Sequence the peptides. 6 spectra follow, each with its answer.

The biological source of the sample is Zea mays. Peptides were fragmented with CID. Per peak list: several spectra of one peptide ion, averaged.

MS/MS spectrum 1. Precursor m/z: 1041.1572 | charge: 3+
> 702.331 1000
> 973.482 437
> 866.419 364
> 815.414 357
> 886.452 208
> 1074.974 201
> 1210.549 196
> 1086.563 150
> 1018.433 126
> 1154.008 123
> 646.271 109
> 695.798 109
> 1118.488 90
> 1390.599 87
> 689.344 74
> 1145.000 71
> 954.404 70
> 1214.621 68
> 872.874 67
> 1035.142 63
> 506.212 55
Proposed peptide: LVGEN(+0.98)GHFC(+57.02)FEVPAGEYQLSALPVDSER [0.90]
Peak labels:
| m/z | ion |
|---|---|
| 702.331 | y6 |
| 973.482 | y9 |
| 866.419 | y16²⁺ |
| 815.414 | y7 |
| 886.452 | y8 |
| 1074.974 | b19²⁺ |
| 1210.549 | b22²⁺ |
| 1086.563 | y10 |
| 1018.433 | b18²⁺ |
| 1154.008 | b21²⁺ |
| 646.271 | b11²⁺ |
| 695.798 | b12²⁺ |
| 1118.488 | b20²⁺ |
| 1390.599 | b12 |
| 689.344 | y12²⁺ |
| 1145.000 | b21-H2O²⁺ |
| 954.404 | b17²⁺ |
| 1214.621 | y11 |
| 872.874 | b16²⁺ |
| 1035.142 | p-H2O³⁺ |
| 506.212 | y4 |

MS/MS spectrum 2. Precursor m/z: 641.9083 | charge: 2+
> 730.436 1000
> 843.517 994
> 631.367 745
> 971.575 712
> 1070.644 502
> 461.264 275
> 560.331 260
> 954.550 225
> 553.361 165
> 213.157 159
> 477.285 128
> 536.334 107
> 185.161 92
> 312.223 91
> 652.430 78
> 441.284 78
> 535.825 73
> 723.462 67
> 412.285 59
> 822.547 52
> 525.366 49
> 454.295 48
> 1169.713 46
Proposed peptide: LVVQLVAVGSGIK [0.99]
Peak labels:
| m/z | ion |
|---|---|
| 730.436 | y8 |
| 843.517 | y9 |
| 631.367 | y7 |
| 971.575 | y10 |
| 1070.644 | y11 |
| 461.264 | y5 |
| 560.331 | y6 |
| 954.550 | y10-NH3 |
| 553.361 | b5 |
| 213.157 | b2 |
| 477.285 | y10-H2O²⁺ |
| 536.334 | b5-NH3 |
| 185.161 | a2 |
| 312.223 | b3 |
| 652.430 | b6 |
| 535.825 | y11²⁺ |
| 723.462 | b7 |
| 525.366 | a5 |
| 1169.713 | y12 |

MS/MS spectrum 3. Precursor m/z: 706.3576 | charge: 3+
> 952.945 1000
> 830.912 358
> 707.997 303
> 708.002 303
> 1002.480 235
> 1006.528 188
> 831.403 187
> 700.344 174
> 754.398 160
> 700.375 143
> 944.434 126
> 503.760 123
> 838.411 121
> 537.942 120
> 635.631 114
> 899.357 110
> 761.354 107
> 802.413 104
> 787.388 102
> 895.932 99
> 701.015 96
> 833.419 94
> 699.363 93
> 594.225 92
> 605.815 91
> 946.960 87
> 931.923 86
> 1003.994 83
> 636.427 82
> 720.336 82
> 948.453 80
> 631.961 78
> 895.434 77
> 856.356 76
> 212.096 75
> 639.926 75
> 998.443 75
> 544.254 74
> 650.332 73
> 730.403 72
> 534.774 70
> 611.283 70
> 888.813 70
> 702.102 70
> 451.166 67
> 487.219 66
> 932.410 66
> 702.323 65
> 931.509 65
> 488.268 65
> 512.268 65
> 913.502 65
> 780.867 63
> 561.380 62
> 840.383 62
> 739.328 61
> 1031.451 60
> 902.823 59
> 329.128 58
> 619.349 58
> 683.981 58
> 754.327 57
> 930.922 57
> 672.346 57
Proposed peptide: LVDESDTTHLPYLQC(+57.02)VVK [0.90]
Peak labels:
| m/z | ion |
|---|---|
| 952.945 | y16²⁺ |
| 830.912 | y14²⁺ |
| 1002.480 | y17²⁺ |
| 1006.528 | y8 |
| 831.403 | y14²⁺ isotope |
| 700.344 | p-H2O³⁺ |
| 944.434 | y16-NH3²⁺ |
| 503.760 | y8²⁺ |
| 635.631 | y16³⁺ |
| 761.354 | internal-PYLQC(+57.02)V |
| 787.388 | y13²⁺ |
| 895.932 | y15²⁺ isotope |
| 895.434 | y15²⁺ |
| 998.443 | b9 |
| 544.254 | b5 |

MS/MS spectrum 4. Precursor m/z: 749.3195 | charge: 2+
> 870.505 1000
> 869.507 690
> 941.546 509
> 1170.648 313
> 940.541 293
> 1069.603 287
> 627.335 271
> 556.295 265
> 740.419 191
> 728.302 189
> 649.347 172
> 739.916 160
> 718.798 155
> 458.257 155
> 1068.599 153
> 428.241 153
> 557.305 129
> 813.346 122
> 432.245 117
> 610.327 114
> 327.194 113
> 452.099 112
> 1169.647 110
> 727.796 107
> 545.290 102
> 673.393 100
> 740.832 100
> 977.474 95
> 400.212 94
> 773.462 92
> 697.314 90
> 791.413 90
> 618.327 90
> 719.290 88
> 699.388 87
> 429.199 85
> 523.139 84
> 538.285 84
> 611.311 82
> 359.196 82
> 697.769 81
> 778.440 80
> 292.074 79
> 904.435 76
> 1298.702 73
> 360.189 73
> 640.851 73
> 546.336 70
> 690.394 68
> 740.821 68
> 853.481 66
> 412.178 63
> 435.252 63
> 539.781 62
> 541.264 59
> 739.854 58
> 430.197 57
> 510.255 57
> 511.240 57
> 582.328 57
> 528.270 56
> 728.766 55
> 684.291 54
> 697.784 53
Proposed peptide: MC(+57.02)C(+57.02)AADMLSVPSR [0.90]
Peak labels:
| m/z | ion |
|---|---|
| 458.257 | y4 |
| 452.099 | b3 |
| 545.290 | y5 |
| 523.139 | b4 |
| 359.196 | y3 |
| 292.074 | b2 |
| 904.435 | y8 |
| 528.270 | y5-NH3 |

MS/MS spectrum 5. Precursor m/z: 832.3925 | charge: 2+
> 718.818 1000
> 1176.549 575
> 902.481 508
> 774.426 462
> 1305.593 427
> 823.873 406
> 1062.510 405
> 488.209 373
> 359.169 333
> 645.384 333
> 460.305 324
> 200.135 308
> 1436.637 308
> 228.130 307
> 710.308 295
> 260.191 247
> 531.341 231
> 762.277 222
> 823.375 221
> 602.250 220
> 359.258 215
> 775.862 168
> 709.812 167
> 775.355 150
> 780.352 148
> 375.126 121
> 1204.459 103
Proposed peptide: NIMENC(+57.02)QENATVLK [0.99]
Peak labels:
| m/z | ion |
|---|---|
| 718.818 | y12²⁺ |
| 1176.549 | y10 |
| 902.481 | y8 |
| 774.426 | y7 |
| 1305.593 | y11 |
| 823.873 | p-NH3²⁺ |
| 1062.510 | y9 |
| 488.209 | b4 |
| 359.169 | b3 |
| 645.384 | y6 |
| 460.305 | y4 |
| 200.135 | a2 |
| 1436.637 | y12 |
| 228.130 | b2 |
| 710.308 | y12-NH3²⁺ |
| 260.191 | y2 |
| 531.341 | y5 |
| 762.277 | b6 |
| 823.375 | p-H2O²⁺ |
| 602.250 | b5 |
| 359.258 | y3 |
| 775.862 | y13²⁺ isotope |
| 709.812 | y12-H2O²⁺ |
| 775.355 | y13²⁺ |
| 375.126 | internal-MEN |
| 1204.459 | b10 |

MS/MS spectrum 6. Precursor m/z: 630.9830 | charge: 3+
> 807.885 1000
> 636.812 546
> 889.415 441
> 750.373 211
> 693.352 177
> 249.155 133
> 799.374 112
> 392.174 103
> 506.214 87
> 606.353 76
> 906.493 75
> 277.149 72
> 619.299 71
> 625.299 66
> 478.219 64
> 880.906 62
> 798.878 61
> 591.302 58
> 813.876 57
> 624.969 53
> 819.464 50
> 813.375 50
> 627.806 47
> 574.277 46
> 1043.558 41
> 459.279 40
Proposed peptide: LYDNIGGDHSNVFAAGLK [0.99]
Peak labels:
| m/z | ion |
|---|---|
| 807.885 | y16²⁺ |
| 636.812 | y13²⁺ |
| 889.415 | y17²⁺ |
| 750.373 | y15²⁺ |
| 693.352 | y14²⁺ |
| 249.155 | a2 |
| 799.374 | y16-NH3²⁺ |
| 392.174 | b3 |
| 506.214 | b4 |
| 606.353 | y6 |
| 906.493 | y9 |
| 277.149 | b2 |
| 619.299 | b5 |
| 625.299 | p-NH3³⁺ |
| 478.219 | a4 |
| 880.906 | y17-NH3²⁺ |
| 798.878 | y16-H2O²⁺ |
| 591.302 | a5 |
| 624.969 | p-H2O³⁺ |
| 819.464 | y8 |
| 627.806 | y13-H2O²⁺ |
| 1043.558 | y10 |